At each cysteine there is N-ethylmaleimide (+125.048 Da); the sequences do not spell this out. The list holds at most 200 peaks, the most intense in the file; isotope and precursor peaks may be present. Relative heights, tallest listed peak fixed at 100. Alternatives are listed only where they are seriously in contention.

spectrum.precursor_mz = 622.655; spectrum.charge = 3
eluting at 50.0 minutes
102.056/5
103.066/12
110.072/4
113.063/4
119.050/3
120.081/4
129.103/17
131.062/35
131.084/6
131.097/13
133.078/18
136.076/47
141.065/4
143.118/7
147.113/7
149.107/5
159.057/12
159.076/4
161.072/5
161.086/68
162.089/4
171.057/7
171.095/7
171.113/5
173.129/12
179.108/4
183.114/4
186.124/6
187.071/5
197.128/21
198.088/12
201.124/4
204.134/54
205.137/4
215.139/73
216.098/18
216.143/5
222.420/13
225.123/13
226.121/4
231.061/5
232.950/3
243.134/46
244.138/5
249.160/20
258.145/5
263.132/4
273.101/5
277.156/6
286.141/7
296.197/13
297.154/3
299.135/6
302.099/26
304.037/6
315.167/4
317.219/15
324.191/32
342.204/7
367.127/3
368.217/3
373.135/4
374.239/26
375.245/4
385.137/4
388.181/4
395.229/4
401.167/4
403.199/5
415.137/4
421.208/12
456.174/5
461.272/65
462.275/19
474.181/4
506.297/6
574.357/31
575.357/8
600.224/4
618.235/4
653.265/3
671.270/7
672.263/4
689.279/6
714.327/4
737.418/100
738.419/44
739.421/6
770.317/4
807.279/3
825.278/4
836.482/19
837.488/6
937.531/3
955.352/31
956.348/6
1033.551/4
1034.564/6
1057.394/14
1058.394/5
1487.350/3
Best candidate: ELVADDATNTVYISGIGK [confident]
Monoisotopic mass: 1864.9418 Da; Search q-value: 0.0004; Source protein: Uncharacterized protein YncE (yncE, Q8X9X2); Measured neutral mass: 1864.943 Da; Residues the ladder does not order: E1-L2, A4-A7, T8-N9
Peaks accounted for: y1 at 147.113 | y2 at 204.134 | y3 at 317.219 | y4 at 374.239 | y5 at 461.272 | y6 at 574.357 | y7 at 737.418 | y8 at 836.482 | y9 at 937.531 | b2 at 243.134 | b3 at 342.204 | b7 at 714.327 | y1-H2O at 129.103 | y2-H2O at 186.124 | y4-NH3^2 at 179.108 | y10-NH3 at 1034.564 | b2-H2O at 225.123 | b3-H2O at 324.191 | b4-H2O at 395.229 | a1 at 102.056 | a2 at 215.139 | int. VA-CO at 143.118 | int. AD-CO at 159.076 | int. VA at 171.113 | int. TV-CO at 173.129 | int. TV-H2O at 183.114 | int. AD at 187.071 | int. TN-H2O at 198.088 | int. TV at 201.124 | int. TN at 216.098 | int. DD at 231.061 | int. YI-CO at 249.160 | int. ISG at 258.145 | int. YI at 277.156 | int. VAD at 286.141 | int. NTV-H2O at 297.154 | int. ADD at 302.099 | int. NTV at 315.167 | int. ADDA at 373.135 | int. ATNT at 388.181 | int. VADD at 401.167 | int. YISG at 421.208 | Y immonium at 136.076 | y2+i at 205.137 | a2+i at 216.143 | b2+i at 244.138 | y4+i at 375.245 | y5+i at 462.275 | y6+i at 575.357 | y7+i at 738.419 | y7+2i at 739.421 | y8+i at 837.488

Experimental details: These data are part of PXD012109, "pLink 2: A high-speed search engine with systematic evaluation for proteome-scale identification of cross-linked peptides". organism=Escherichia coli. Sample conditions: material: periplasmic proteins; medium: M9 medium; mixed: unlabeled and 15N-labeled cells; fraction: 7. Peptides were produced with trypsin as the protease. Note that the data were acquired on Q Exactive with HCD fragmentation.